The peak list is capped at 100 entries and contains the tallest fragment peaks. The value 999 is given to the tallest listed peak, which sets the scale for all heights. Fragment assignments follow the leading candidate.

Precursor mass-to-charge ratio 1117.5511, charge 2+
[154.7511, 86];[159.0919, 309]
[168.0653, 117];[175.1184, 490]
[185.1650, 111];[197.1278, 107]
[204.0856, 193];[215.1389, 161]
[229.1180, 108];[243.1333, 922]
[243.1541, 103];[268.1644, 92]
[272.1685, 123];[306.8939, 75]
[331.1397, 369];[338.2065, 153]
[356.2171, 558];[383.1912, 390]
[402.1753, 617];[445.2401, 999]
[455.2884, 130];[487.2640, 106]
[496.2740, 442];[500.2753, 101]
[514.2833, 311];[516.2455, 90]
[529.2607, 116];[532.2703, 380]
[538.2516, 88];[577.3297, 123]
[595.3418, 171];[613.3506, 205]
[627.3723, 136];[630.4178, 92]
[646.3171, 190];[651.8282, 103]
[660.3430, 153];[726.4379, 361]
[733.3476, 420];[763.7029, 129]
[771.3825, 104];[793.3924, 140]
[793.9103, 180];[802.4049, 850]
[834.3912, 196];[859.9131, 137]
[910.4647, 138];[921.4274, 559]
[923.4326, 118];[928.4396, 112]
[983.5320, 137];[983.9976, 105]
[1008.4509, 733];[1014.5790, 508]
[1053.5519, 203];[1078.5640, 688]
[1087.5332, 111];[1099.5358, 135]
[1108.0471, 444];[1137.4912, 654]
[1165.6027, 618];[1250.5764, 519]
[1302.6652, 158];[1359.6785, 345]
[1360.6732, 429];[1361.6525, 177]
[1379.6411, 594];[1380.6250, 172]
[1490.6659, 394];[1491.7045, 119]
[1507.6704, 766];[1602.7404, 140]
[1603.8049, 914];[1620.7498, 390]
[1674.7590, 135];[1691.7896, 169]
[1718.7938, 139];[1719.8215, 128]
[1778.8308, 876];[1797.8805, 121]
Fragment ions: 445.2401 = y4, 532.2703 = y5, 646.3171 = y6, 733.3476 = y7, 834.3912 = y8, 921.4274 = y9, 1008.4509 = y10, 1137.4912 = y11, 1250.5764 = y12, 1379.6411 = y13, 1507.6704 = y14, 1620.7498 = y15, 1691.7896 = y16, 1778.8308 = y17, 243.1333 = b2, 356.2171 = b3, 455.2884 = b4, 613.3506 = b6, 726.4379 = b7, 983.5320 = b9, 1490.6659 = y14-17, 1602.7404 = y15-18, 1674.7590 = y16-17, 338.2065 = b3-18, 595.3418 = b6-18, 215.1389 = a2, 1108.0471 = precursor-18(2+)
Shortlist:
1) ELLVSALQELESSTSNSPSNK at M+1 (90%)
Molecular formula: C93H157N25O38; Theoretical neutral mass: 2232.1121 Da; Explained intensity: 48%; Source protein: Conserved oligomeric Golgi complex subunit 1 (COG1, Q8WTW3); Protein positions: 443-463; Species: Homo sapiens; Measured neutral mass: 2233.088 Da (M+1 peak)

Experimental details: Origin (species): Homo sapiens. Sample details: material: colon mucosal biopsy (sigmoid colon); clinical group: healthy; treatment: snap frozen; time: 0 min before stabilization; method: label-free nanoLC-MS/MS, Q Exactive Plus, positive HCD. Digestion: trypsin. The spectra were recorded with HCD fragmentation.